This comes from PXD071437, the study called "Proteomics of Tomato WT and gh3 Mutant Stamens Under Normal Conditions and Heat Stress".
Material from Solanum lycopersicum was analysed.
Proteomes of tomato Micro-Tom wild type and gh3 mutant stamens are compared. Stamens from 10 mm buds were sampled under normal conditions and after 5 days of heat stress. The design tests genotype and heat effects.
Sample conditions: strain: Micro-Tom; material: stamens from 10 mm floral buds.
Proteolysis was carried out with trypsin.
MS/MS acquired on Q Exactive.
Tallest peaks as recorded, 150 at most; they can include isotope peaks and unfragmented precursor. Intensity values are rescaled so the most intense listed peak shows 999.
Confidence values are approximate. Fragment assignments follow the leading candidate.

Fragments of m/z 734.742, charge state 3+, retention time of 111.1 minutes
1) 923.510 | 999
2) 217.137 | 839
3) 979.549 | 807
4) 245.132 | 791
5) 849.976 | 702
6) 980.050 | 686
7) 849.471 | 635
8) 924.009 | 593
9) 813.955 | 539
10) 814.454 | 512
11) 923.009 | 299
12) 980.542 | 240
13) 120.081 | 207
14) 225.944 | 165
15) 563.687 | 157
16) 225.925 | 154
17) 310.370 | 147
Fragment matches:
m/z 217.137: a2
m/z 979.549: y17^2
m/z 245.132: b2
m/z 849.976: y15^2 iso1
m/z 980.050: y17^2 iso1
m/z 849.471: y15^2
m/z 813.955: y14^2
m/z 814.454: y14^2 iso1
m/z 923.009: y16^2
m/z 120.081: imm. F
Match: MILFATGIENIRDVIPFPR, probability 0.60 or anything else, probability 0.40
Precursor neutral mass: 2201.204 Da